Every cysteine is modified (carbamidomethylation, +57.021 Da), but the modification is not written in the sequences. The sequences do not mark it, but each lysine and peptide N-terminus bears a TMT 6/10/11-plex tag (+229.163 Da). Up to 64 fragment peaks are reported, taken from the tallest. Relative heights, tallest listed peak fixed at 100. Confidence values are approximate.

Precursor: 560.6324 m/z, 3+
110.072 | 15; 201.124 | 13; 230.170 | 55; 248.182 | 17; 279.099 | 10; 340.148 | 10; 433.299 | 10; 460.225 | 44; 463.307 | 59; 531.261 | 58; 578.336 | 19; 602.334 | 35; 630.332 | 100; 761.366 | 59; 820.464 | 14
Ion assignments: 463.307 [y(2) +SK]; 578.336 [y(3) +D]; 820.464 [y(5) +EL]; 460.225 [b(2) +DD]; 531.261 [b(3) +A]; 630.332 [b(4) +V]; 761.366 [b(5) +M]; 602.334 [y(9)-17^2+]; 230.170 [whole tag]
Best hit: DDAVMVELDSK - almost certain
Mods: only the fixed ones
Calculated monoisotopic mass: 1678.8853 Da
Precursor error: -5.9 ppm
Share of listed intensity explained: 85%
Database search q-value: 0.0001
Protein's organism: Danio rerio

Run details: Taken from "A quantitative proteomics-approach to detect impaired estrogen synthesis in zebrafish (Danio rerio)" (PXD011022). Source species: Danio rerio. Sample details: material: liver; time: 21 days exposure. Digestion of the proteins employed trypsin. Mass spectrometer used: Q Exactive.